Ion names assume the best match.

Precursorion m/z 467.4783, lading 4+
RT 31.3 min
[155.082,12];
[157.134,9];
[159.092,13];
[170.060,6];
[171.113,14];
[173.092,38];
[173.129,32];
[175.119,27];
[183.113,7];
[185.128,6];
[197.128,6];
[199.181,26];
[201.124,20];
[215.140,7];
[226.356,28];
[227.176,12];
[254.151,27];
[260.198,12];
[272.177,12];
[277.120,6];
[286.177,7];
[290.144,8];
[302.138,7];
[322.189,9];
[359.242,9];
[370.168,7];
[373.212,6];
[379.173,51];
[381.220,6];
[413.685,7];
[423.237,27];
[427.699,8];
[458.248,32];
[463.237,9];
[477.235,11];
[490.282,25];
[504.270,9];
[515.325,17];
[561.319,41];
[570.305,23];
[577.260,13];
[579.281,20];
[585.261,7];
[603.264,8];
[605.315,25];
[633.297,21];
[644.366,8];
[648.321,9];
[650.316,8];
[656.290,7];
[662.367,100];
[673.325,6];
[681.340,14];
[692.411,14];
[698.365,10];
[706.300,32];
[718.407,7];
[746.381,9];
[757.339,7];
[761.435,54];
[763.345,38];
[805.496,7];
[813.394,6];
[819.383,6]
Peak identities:
175.12,y1 +R
322.19,y2 +F
423.24,y3 +T
570.31,y4 +F
698.37,y5 +Q
813.39,y6 +D
379.17,b4
603.26,b6 +HS
302.14,b6++
757.34,b8 +PG
427.70,b9++ +P
477.24,b10++ +V
681.34,y5-NH3
370.17,b8-H2O++
254.15,int(GPV)
ID: HSGPHSPGPVTDQFTFR (confidence 99%)
Molecular formula: C83H119N25O25
Explained intensity: 22%
Bonds covered: 11 of 16
Source protein: FRAS1-related extracellular matrix protein 2 (FREM2, Q5SZK8)
Organism: Homo sapiens
Measured neutral mass: 1865.884 Da

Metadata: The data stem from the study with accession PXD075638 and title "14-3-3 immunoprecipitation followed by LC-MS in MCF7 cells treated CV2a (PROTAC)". Organism(s): Homo sapiens. Proteins were digested with trypsin. These are HCD spectra acquired on Orbitrap Exploris 480.